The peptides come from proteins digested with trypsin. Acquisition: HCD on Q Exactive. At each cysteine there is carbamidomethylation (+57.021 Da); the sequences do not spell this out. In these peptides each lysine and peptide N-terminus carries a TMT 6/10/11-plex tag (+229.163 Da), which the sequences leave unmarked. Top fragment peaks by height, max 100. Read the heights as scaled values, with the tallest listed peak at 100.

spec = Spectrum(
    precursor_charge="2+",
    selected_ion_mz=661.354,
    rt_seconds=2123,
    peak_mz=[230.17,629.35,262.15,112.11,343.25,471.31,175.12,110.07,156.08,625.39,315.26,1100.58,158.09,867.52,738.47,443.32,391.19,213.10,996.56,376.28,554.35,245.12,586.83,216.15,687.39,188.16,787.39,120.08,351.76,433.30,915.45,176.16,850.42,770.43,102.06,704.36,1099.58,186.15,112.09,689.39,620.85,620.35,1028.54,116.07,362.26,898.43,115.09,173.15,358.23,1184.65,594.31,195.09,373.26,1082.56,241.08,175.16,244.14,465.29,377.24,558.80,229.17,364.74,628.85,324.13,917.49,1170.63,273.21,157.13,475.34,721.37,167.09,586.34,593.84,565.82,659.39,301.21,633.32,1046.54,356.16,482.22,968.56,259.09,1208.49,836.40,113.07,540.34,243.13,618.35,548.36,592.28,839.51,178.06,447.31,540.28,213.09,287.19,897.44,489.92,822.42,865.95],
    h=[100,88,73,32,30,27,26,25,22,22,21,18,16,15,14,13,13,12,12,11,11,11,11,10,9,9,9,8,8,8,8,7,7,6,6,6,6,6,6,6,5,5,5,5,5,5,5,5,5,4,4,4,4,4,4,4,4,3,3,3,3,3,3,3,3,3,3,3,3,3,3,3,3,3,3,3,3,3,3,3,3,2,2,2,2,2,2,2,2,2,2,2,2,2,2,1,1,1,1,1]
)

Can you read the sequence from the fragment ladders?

Precursor neutral mass is 1320.693 Da (m/z 661.354, charge state 2+).

Start at 19.018 (water plus a proton) and follow the y series from the C-terminus:
y1 175.12: +156.10 = R
y2 262.15: +87.03 = S
y3 391.19: +129.04 = E
y5 633.32: +242.13 = maybe E + L/I; order not shown
y6 704.36: +71.04 = A
Remaining mass between the last y ion and MH+: 617.34 = a gap (residues unknown)

b series, N-terminal end first, starting from the mass of a proton (1.007):
b1 343.25: +342.24 = L/I with the terminal +229.16
b2 471.31: +128.06 = Q
b3 618.35: +147.04 = M(+15.99)
b4 689.39: +71.04 = A

So far the sequence reads LQM[Oxidation]A<gap 242.13>ESR, with masses in place of the unread parts. Any L could be I.

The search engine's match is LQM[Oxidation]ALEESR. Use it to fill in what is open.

LE accounts for the 242.13 gap (calc. 242.127).
Calculated mass 1320.691 Da; observed 1320.693 Da.

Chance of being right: 99%
Peak assignments: imm. E at 102.06, imm. R-NH3 at 112.09, y1-NH3 at 158.09, y1 at 175.12, tag ion at 230.17, y2-H2O at 244.14, y2-NH3 at 245.12, y2 at 262.15, a1 at 315.26, b1 at 343.25, y3 at 391.19, a2 at 443.32, b2 at 471.31, b3-CH4SO at 554.35, b3 at 618.35, b4-CH4SO at 625.39, prec-CH4SO++ at 629.35, y5 at 633.32, b4 at 689.39, y6 at 704.36, b5-CH4SO at 738.47, y7-CH4SO at 787.39, b6-CH4SO at 867.52, y8-CH4SO at 915.45, b7-CH4SO at 996.56